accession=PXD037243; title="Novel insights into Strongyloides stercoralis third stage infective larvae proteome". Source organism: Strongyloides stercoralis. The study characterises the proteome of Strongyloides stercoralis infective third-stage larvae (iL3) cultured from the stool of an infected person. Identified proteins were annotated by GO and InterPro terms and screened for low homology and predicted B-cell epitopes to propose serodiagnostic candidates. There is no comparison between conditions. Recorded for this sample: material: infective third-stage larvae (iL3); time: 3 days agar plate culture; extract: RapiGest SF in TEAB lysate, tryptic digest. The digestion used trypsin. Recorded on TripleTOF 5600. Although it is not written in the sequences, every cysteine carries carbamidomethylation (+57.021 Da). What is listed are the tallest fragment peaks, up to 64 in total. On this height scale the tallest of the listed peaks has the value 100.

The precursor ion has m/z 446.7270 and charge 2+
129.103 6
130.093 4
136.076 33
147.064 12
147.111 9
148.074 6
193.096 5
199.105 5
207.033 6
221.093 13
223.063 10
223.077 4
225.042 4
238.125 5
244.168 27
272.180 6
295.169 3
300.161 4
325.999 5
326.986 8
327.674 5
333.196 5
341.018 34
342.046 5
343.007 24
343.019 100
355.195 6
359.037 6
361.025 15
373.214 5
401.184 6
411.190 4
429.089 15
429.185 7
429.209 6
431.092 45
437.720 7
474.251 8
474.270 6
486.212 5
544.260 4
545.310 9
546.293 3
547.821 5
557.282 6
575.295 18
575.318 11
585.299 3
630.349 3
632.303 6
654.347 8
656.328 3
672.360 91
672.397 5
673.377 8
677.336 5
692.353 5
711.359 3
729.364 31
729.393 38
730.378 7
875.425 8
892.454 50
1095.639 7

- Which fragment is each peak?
  - y1-H2O, 129.103
- immonium Y, 136.076
- y1, 147.111
- a2, 193.096
- b2, 221.093
- y2, 244.168
- y6-H2O++, 327.674
- y3-H2O, 355.195
- y3, 373.214
- b4-H2O, 401.184
- precursor-H2O++, 437.720
- y4, 474.251
- y5, 575.295
- y6-H2O, 654.347
- y6, 672.360
- y7-H2O, 711.359
- y7, 729.364

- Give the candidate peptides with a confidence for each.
  YGPTTEPK, secure

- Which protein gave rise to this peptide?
  Glutathione peroxidase (A0AAF5DDA9), residues 173 to 180; it is shared, with other genes numbering 1.

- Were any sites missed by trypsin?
  Missed cleavages: none.